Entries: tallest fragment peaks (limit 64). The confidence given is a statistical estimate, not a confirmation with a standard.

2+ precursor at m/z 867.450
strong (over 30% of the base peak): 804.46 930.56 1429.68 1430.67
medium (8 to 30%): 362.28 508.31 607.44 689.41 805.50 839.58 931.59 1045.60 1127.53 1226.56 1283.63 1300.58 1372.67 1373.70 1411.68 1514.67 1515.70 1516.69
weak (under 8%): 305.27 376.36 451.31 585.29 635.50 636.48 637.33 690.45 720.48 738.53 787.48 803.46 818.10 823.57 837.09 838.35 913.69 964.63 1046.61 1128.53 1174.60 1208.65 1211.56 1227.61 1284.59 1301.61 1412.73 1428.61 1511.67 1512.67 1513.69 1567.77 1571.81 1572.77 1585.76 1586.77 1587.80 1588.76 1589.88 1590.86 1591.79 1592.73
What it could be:
1. (+304.21)-GPTEDC(+57.02)YVGK(+304.21)	99%
Calculated mass: 1732.8915 Da
Matched intensity: 41%
Cleavages seen: 7 of 9
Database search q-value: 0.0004
Measured neutral mass: 1732.885 Da
Order not shown by the fragments: P2-T3, C6-Y7
Ions assigned:
804.46  b5
930.56  y5
1226.56  b8
1372.67  y9
362.28  b1
508.31  y2
1045.60  y6
805.50  b5 isotope
689.41  b4
1127.53  b7
607.44  y3
1373.70  y9 isotope
931.59  y5 isotope
1283.63  b9
451.31  y1
1227.61  b8 isotope
1128.53  b7 isotope
690.45  b4 isotope
1046.61  y6 isotope
1284.59  b9 isotope
1174.60  y7
1208.65  b8-H2O

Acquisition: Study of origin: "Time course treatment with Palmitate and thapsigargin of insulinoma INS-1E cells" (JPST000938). Taxon: Rattus rattus. Experimental condition: material: INS-1E insulinoma cells; strain: INS-1E. Proteins were cut into peptides with trypsin. Measured on LTQ Orbitrap Velos (CID). Low-resolution MS/MS; allow 0.5 m/z on fragment masses.